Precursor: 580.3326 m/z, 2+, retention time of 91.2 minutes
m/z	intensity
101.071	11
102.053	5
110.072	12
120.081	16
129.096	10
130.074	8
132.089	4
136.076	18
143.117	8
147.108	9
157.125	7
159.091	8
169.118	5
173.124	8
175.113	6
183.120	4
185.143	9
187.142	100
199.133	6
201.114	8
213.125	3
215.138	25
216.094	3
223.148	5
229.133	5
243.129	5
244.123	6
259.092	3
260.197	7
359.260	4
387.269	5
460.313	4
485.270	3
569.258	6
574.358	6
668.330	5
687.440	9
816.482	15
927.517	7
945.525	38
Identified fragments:
| m/z | ion |
|---|---|
| 260.197 | y2 |
| 460.313 | y4 |
| 574.358 | y5 |
| 687.440 | y6 |
| 816.482 | y7 |
| 945.525 | y8 |
| 215.138 | b2 |
| 927.517 | y8-H2O |
| 187.142 | a2 |
| 259.092 | int. EE |
Assignment: TLEELNTVLK
Conf.: very strong
Calculated mass: 1158.6496 Da
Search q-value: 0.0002
Protein: Lactoperoxidase (LPO, P22079)
Organism: Homo sapiens
Peptide ends: one end was not made by the enzyme
Order not shown by the fragments: T1-L2, T7-V8, L9-K10

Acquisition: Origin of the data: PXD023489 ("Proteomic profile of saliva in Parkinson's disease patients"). The origin of the sample is Homo sapiens. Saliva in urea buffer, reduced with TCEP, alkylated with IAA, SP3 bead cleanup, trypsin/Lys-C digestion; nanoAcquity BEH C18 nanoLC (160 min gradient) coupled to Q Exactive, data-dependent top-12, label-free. Conditions of this sample: material: saliva. The proteins had been digested by trypsin. These spectra were measured on Q Exactive.